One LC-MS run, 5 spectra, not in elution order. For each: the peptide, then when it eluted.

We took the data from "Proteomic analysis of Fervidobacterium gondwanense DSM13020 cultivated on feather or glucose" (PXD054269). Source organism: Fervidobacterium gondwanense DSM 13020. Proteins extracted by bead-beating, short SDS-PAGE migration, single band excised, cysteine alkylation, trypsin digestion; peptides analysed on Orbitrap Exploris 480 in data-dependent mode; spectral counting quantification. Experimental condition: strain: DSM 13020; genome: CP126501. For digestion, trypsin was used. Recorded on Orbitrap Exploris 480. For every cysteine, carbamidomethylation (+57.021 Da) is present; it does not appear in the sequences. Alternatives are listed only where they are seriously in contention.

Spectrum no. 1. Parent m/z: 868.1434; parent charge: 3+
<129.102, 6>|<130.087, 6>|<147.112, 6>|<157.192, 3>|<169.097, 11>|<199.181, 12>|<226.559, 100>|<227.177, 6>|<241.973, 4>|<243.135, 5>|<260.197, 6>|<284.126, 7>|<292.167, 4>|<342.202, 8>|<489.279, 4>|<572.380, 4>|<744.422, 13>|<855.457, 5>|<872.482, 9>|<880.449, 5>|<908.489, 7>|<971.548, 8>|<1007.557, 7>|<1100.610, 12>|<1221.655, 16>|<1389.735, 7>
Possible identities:
1) LIDFYKQVVDPAIEVQGDNVVIK (near certain, 99%)
Fragment assignments: 1221.655: b(10), 744.422: y(7), 199.181: a(2), 1100.610: y(10), 169.097: internal PA, 872.482: y(8), 342.202: b(3), 971.548: y(9), 1389.735: b(12), 284.126: internal DPA, 908.489: b(7), 1007.557: b(8), 129.102: y(1)-H2O, 147.112: y(1), 227.177: b(2), 130.087: y(1)-NH3, 260.197: y(2), 855.457: y(8)-NH3, 243.135: internal IE, 572.380: y(5), 292.167: internal YK, 489.279: b(4)
tR = 89.5 min

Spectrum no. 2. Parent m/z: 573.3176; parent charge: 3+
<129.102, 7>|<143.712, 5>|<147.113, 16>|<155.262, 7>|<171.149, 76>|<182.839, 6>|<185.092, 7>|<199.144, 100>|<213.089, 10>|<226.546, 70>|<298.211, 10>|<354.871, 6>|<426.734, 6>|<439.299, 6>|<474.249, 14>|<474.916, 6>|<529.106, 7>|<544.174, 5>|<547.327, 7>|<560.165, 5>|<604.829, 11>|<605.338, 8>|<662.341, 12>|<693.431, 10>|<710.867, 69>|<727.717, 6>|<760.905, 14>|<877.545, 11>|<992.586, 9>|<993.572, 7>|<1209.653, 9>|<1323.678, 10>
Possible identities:
1) VVVPDSEDALKAFTVK (near certain, 99%)
Fragment assignments: 199.144: b(2), 171.149: a(2), 710.867: y(13) 2+, 147.113: y(1), 474.249: y(13) 3+, 662.341: y(12) 2+, 604.829: y(11) 2+, 877.545: y(8), 1323.678: y(12), 693.431: y(6), 213.089: internal PD, 298.211: b(3), 992.586: y(9), 185.092: internal PD-CO, 129.102: y(1)-H2O, 547.327: y(5)-H2O
tR = 71.5 min

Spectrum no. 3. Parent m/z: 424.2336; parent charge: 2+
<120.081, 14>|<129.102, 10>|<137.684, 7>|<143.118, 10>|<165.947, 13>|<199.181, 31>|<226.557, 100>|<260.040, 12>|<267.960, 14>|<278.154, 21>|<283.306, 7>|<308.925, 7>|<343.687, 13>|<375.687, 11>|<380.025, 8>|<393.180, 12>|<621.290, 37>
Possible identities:
1) IIVEDMK (very likely, 95%)
Fragment assignments: 621.290: y(5), 199.181: a(2), 278.154: y(2), 393.180: y(3), 129.102: y(1)-H2O
tR = 35.0 min

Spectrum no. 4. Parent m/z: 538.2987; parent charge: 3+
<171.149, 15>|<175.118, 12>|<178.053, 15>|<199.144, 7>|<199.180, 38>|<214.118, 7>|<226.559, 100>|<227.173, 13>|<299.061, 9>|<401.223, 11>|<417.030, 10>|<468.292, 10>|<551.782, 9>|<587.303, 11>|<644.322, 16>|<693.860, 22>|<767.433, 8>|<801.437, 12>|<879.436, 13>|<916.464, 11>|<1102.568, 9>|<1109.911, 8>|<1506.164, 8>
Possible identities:
1) LIVNASVDHKDFVR (near certain, 99%)
Fragment assignments: 199.180: a(2), 693.860: y(12) 2+, 644.322: y(11) 2+, 227.173: b(2), 801.437: y(6), 175.118: y(1), 401.223: y(6) 2+, 916.464: y(7), 587.303: y(10) 2+, 1102.568: y(9), 551.782: y(9) 2+, 214.118: internal VN
tR = 38.2 min

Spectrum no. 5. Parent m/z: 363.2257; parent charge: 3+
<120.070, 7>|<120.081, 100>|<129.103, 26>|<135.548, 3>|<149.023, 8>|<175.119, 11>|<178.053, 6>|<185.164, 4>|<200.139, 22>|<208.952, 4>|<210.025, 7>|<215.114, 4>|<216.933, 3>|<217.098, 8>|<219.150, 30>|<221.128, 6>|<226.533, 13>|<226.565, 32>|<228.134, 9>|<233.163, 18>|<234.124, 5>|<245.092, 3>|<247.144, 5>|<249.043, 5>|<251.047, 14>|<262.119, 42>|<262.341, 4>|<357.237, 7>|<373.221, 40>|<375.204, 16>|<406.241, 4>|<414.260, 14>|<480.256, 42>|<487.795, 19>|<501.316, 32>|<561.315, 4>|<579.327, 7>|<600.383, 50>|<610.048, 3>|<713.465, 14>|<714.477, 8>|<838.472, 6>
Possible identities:
1) LFNIVKPTR (near certain, 99%)
Fragment assignments: 120.081: imm(F), 600.383: y(5), 262.119: internal FN, 373.221: y(3), 501.316: y(4), 200.139: internal NI-CO, 487.795: y(8) 2+, 233.163: a(2), 375.204: b(3), 414.260: y(7) 2+, 713.465: y(6), 175.119: y(1), 228.134: internal NI, 357.237: y(6) 2+, 234.124: internal FN-CO
tR = 40.2 min